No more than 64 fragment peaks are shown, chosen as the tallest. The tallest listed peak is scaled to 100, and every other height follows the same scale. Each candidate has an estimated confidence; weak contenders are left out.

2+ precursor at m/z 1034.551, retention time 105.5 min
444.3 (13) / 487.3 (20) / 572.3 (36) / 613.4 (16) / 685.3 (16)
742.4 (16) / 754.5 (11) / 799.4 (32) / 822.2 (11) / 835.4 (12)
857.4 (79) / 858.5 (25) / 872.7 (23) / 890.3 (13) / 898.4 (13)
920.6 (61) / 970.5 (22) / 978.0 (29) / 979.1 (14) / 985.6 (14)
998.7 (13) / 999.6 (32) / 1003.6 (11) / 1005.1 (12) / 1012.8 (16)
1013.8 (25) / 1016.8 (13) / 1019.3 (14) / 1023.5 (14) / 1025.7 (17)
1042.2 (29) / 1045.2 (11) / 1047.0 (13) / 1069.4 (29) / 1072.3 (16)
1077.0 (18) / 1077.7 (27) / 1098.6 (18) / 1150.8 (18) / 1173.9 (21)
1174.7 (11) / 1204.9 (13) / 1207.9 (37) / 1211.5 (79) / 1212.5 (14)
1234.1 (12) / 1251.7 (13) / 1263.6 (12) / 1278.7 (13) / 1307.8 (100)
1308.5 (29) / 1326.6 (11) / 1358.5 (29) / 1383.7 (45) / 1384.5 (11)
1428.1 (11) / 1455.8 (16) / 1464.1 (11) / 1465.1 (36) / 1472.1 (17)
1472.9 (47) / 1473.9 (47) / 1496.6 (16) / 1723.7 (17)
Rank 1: (tmt)-DVQIGDIVTVGEC(nem)RPL, probability 99%
Modified residues: a TMT 6/10/11-plex tag on the N-terminus and N-ethylmaleimide on C13
Theoretical neutral mass: 2067.0873 Da
Bond coverage: 12 of 15
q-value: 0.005
Measured neutral mass: 2067.087 Da
Order not fixed by the main ion series: G11-E12, C13-R14, P15-L16
What each peak is:
444.3,b2
572.3,b3
613.4,y4
685.3,b4
742.4,y5 or b5
799.4,y6
857.4,b6
858.5,b6 iso1
898.4,y7
920.6,b14(2+)
970.5,b7
999.6,y8
1025.7,precursor-H2O(2+)
1098.6,y9
1211.5,y10
1212.5,y10 iso1
1251.7,b10-H2O
1326.6,y11
1383.7,y12
1384.5,y12 iso1
1455.8,b12
1496.6,y13
1723.7,y15

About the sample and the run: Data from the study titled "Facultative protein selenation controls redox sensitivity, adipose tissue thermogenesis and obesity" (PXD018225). Sample source (organism): Mus musculus. Proteolysis: trypsin. The peptide ions were fragmented by CID; the mass spectrometer was LTQ Orbitrap Velos. The fragment scans are low resolution (about ±0.5 m/z).